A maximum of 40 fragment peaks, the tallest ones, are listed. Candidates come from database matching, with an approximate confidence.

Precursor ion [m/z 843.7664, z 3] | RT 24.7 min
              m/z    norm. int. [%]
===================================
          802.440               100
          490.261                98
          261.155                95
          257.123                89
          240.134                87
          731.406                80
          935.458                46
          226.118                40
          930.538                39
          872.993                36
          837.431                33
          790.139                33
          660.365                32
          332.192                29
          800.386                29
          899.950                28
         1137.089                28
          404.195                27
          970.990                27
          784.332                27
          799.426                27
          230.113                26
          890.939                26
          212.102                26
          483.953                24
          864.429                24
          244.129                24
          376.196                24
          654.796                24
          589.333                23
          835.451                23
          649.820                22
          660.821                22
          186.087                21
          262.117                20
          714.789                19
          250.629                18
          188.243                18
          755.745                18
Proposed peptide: AANFEN(+0.98)HSGKLGATAEKAAAVGTANK
Assignment confidence: good, 85%
PTMs: deamidation on N6
Molecular formula: C107H173N33O38
Explained intensity: 70%
Bonds covered: 12 of 25
Precursor neutral mass: 2528.277 Da
Explained peaks:
802.44 → y9
490.26 → y5
261.16 → y2
257.12 → b3
731.41 → y8
935.46 → b19(2+)
930.54 → y10
872.99 → y19(2+)
660.37 → y7
332.19 → y3
800.39 → b16(2+)
899.95 → b18(2+)
1137.09 → y23(2+)
404.20 → b4
970.99 → b20(2+)
230.11 → internal-GAT
890.94 → b18-H2O(2+)
212.10 → internal-GAT-H2O
864.43 → b17(2+)
244.13 → y2-NH3
589.33 → y6
649.82 → b13(2+)
186.09 → internal-AN
262.12 → internal-NF

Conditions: The sample analysed here came from Homo sapiens. The sample: clinical group: rheumatoid arthritis; material: CD14+ monocytes; method: LC-MS/MS Q Exactive. The protein sample was treated with trypsin for digestion. Fragmented using HCD.